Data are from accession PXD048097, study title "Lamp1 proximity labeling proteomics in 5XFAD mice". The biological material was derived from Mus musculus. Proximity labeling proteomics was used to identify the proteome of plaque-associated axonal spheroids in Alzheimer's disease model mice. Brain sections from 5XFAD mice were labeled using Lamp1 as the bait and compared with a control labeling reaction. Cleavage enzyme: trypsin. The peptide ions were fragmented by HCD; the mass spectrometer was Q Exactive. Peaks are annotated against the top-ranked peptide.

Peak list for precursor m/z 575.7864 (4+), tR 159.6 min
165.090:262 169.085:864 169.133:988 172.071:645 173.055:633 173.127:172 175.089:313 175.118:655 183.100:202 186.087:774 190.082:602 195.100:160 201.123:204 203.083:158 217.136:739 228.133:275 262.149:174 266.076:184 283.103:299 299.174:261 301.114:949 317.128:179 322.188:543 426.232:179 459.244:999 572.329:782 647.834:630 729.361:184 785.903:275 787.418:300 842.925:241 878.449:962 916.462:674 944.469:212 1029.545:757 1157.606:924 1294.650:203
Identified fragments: {"b2": 173.055, "int(MA-CO)": 175.089, "y1": 175.118, "int(GQ)": 186.087, "int(MA)": 203.083, "int(NL)": 228.133, "b3-H2O": 283.103, "b3": 301.114, "int(MAN)": 317.128, "y2": 322.188, "y3": 459.244, "y4": 572.329, "y10^2+": 647.834, "y11^2+": 729.361, "y12^2+": 785.903, "y6": 787.418, "y13^2+": 842.925, "y14^2+": 878.449, "y7": 916.462, "y8": 1029.545, "y9": 1157.606, "y10": 1294.650}
Peptide matches:
- DGQLMANLYHQLESQLHFR, 99%
Chemical formula: C101H154N30O30S
Precursor mass error: -0.1 ppm
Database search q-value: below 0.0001
From protein: Threonine synthase-like 1 (Thnsl1, Q8BH55)
Location: 583-601
Species: Mus musculus
Precursor neutral mass: 2299.116 Da
Order not shown by the fragments: D1-G2, L4-M5, S14-Q15